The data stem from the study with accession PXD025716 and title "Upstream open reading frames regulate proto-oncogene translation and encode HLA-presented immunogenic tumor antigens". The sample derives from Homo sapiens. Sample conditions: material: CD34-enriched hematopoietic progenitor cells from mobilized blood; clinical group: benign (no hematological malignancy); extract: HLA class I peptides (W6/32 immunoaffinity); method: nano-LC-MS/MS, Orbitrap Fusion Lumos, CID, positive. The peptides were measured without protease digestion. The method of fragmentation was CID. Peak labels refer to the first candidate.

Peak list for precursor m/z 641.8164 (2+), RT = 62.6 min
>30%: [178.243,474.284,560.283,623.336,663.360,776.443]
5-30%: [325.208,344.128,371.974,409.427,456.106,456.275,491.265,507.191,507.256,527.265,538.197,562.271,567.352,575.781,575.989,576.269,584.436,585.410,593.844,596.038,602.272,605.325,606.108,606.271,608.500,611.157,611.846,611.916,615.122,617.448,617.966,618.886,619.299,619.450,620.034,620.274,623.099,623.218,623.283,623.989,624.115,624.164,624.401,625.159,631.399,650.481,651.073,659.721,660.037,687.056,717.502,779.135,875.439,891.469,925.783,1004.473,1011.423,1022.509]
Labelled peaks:
* 344.128 = PMD internal
* 507.191 = b4
* 560.283 = y10^2
* 576.269 = b10^2
* 620.274 = b5
* 663.360 = y6
* 776.443 = y7
* 891.469 = y8
* 1022.509 = y9
Rank 1: YPMDLGGRNFL, high
Modified residues: none
Monoisotopic mass: 1281.6176 Da
Mass error: +0.5 ppm
Matched intensity: 24%
Protein match: Derlin-1 (DERL1, Q9BUN8)
Species: Homo sapiens
Order taken from the database: G6-F10